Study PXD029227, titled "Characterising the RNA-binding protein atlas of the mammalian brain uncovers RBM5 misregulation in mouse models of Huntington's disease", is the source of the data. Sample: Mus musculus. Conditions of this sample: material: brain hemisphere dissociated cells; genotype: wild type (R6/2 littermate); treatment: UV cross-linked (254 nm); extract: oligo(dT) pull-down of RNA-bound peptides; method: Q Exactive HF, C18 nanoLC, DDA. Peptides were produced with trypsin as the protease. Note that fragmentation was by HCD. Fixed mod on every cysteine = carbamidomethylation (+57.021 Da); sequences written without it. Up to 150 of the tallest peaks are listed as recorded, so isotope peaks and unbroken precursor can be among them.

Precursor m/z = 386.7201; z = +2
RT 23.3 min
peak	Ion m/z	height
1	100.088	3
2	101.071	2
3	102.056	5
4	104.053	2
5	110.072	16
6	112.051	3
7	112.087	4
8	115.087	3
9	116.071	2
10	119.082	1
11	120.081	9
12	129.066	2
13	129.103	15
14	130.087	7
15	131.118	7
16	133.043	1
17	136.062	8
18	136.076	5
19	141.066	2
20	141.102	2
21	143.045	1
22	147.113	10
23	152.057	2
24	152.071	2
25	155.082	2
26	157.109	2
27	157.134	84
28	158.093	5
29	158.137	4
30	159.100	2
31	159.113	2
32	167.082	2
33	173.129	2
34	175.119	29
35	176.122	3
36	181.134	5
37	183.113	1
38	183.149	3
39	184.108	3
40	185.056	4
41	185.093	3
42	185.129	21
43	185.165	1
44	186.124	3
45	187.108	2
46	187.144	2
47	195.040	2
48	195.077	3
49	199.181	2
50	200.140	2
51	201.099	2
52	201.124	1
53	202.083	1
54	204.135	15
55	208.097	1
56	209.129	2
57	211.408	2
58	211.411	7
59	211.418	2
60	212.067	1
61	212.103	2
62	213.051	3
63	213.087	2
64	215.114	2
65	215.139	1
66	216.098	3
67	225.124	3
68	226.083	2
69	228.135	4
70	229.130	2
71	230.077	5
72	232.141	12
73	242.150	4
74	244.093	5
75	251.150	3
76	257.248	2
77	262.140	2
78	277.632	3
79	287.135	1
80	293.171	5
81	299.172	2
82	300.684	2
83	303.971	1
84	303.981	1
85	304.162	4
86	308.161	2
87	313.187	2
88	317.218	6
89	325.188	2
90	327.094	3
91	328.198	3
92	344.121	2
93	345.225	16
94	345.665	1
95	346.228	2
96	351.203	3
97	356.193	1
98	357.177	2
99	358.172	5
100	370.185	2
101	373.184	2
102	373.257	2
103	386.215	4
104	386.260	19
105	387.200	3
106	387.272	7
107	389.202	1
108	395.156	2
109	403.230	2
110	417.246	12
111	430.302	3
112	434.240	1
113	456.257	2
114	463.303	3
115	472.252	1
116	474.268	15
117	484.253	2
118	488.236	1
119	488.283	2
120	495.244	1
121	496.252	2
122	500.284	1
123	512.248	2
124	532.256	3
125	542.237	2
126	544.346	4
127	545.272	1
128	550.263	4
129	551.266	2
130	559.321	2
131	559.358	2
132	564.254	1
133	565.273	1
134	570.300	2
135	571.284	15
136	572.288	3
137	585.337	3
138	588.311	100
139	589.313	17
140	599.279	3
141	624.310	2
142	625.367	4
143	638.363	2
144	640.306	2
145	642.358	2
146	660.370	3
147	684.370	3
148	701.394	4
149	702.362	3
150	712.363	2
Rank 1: ALNELGR
Match confidence: very high
Close rivals: n/a
Modified residues: none
Formula: C32H57N11O11
Calculated monoisotopic mass: 771.4239 Da
Error: +2.3 ppm
Matched intensity: 51%
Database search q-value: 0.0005
Neutral mass: 771.426 Da
Order taken from the database: none
Annotation: 588.31 is y5, 157.13 is a2, 175.12 is y1, 185.13 is b2, 589.31 is y5 isotope, 345.23 is y3, 474.27 is y4, 571.28 is y5-17, 232.14 is y2, 244.09 is internal NE, 102.06 is imm(E), 158.09 is y1-17, 701.39 is y6, 228.14 is internal LN, 158.14 is a2 isotope, 112.09 is imm(R-17), 351.20 is y6^2+, 572.29 is y5-17 isotope, 684.37 is y6-17, 176.12 is y1 isotope, 328.20 is y3-17, 216.10 is internal NE-28, 357.18 is internal LNE, 299.17 is b3, 456.26 is y4-18, 226.08 is internal NE-18, 570.30 is y5-18, 215.11 is y2-17, 346.23 is y3 isotope, 200.14 is internal LN-28, 157.11 is y1-18
Probable co-eluting peptide: MGPAIER, 2+, precursor 387.20. Ions: 304.16 is y2, 417.25 is y3, 488.28 is y4, 585.34 is y5, 642.36 is y6